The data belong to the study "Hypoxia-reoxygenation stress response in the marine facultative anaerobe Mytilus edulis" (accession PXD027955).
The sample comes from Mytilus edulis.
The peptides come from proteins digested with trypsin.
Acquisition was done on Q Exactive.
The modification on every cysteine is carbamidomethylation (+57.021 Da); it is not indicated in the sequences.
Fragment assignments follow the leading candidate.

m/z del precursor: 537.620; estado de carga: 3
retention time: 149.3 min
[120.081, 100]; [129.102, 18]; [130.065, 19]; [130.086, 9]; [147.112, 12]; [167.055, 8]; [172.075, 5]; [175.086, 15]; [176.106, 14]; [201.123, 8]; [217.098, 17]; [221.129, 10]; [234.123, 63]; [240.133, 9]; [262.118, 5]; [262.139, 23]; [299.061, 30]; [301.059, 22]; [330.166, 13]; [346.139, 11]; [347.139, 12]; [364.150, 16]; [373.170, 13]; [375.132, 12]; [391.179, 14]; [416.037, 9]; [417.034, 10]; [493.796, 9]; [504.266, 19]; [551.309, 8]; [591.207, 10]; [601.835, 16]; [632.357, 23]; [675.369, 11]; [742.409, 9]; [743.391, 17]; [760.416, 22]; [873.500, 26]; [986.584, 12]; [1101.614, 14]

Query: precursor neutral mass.
Mass (neutral) 1609.838 Da, computed as (m/z − 1.00728) × 3.

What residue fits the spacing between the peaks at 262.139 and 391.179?
The two peaks differ by 129.040; this matches glutamate (E), residue mass 129.043.

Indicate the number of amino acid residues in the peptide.
Number of residues: 13.

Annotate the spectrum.
m/z 147.112: y1
m/z 262.139: y2
m/z 391.179: y3
m/z 504.266: y4
m/z 632.357: y5
m/z 760.416: y6
m/z 873.500: y7
m/z 986.584: y8
m/z 493.796: y8++
m/z 1101.614: y9
m/z 551.309: y9++
m/z 601.835: y10++
m/z 262.118: b2
m/z 129.102: y1-H2O
m/z 130.086: y1-NH3
m/z 373.170: y3-H2O
m/z 742.409: y6-H2O
m/z 743.391: y6-NH3
m/z 234.123: a2
m/z 330.166: internal TDL
m/z 346.139: internal FTD-H2O
m/z 364.150: internal FTD
m/z 120.081: F immonium

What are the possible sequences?
NFFTDLLQKIEDK
P(correct): 0.99
Other possibilities: n/a

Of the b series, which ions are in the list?
b2.

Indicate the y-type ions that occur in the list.
y1, y2, y3, y4, y5, y6, y7, y8, y9 and y10.

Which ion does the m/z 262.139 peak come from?
The ion y2 gives the peak at m/z 262.139; it corresponds to the last 2 residues (DK), charge 1+.

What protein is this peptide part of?
Receptor expression-enhancing protein (MEDL_48386, A0A8S3U158), residues 24 to 36.